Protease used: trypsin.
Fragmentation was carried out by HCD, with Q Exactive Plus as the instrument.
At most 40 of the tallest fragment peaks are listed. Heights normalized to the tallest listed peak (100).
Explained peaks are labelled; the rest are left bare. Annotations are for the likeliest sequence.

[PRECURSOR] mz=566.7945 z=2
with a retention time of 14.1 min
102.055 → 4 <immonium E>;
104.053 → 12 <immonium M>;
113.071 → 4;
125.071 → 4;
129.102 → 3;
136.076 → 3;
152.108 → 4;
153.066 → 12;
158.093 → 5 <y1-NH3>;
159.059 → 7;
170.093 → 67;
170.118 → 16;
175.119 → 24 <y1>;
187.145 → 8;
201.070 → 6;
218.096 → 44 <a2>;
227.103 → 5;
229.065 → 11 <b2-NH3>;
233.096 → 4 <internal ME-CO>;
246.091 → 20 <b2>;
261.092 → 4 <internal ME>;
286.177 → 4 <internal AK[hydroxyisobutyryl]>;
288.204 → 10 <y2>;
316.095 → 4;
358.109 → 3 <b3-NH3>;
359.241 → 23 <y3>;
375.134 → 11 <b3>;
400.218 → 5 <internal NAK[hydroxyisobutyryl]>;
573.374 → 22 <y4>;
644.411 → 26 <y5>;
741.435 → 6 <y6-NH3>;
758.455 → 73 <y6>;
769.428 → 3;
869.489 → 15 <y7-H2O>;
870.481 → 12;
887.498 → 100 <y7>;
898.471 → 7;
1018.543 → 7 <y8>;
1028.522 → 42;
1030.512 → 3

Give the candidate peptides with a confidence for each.
NMENAK[hydroxyisobutyryl]ALR
Confidence in the match: 90%
Could also be: none

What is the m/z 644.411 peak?
For m/z 644.411, the assignment is y5: the last 5 residues (AKALR), charge 1+.

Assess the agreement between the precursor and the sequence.
+3.4 ppm, based on a calculated m/z of 566.7926.